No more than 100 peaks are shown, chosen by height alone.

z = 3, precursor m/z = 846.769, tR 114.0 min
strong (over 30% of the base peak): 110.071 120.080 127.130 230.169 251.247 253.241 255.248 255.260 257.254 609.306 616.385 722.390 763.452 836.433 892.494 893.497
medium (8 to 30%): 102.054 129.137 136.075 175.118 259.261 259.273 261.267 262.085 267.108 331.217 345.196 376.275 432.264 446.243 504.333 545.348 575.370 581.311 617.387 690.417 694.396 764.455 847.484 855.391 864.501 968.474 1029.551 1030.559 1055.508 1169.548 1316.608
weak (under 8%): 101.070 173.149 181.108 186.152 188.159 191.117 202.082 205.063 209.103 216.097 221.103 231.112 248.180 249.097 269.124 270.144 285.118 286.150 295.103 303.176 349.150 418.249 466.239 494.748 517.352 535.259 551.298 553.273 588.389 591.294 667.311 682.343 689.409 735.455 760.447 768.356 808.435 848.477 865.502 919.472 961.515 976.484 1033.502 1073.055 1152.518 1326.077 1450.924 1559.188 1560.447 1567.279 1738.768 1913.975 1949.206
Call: (tmt)-TTLAFEHAFDNTNSANAQK(tmt) - confident
Theoretical neutral mass: 2537.2916 Da
Bonds covered: 13 of 18
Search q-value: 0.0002
Measured neutral mass: 2537.285 Da
Residues the ladder does not order: A8-T12, N13-S14
What each peak is: {"376.275": "y1", "504.333": "y2", "575.370": "y3", "689.409": "y4", "760.447": "y5", "961.515": "y7", "331.217": "b1", "432.264": "b2", "545.348": "b3", "616.385": "b4", "763.452": "b5", "892.494": "b6", "1029.551": "b7", "517.352": "a3", "588.389": "a4", "735.455": "a5", "864.501": "a6", "101.070": "Q immonium", "102.054": "E immonium", "110.071": "H immonium", "120.080": "F immonium", "230.169": "cleaved tag", "127.130": "tag reporter", "129.137": "tag reporter", "617.387": "b4 iso1", "764.455": "b5 iso1", "865.502": "a6 iso1", "893.497": "b6 iso1", "1030.559": "b7 iso1"}
Likely interfering peptide: (tmt)-DTYINM(ox)GGQFNSLSTNSYQR (3+), giving y1 175.118, y2 303.176, b2 446.243, y3 466.239, y4 553.273, b3 609.306, y5 667.311, b4 722.390, y6 768.356, b5 836.433, y7 855.391, y8 968.474, y9 1055.508, y10 1169.548

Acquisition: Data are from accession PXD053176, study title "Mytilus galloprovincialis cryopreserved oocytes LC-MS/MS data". Origin (species): Mytilus galloprovincialis. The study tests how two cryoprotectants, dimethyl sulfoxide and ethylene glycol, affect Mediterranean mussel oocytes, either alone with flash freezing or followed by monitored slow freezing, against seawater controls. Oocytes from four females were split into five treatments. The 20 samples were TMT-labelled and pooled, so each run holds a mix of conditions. Experimental condition: material: oocytes; multiplexed conditions: seawater control, DMSO 1.5 M, ethylene glycol 1.5 M, each cryoprotectant with flash freezing or monitored slow freezing; fraction: 5. Enzymatic digestion was performed using trypsin. Spectrometer: LTQ Orbitrap Elite.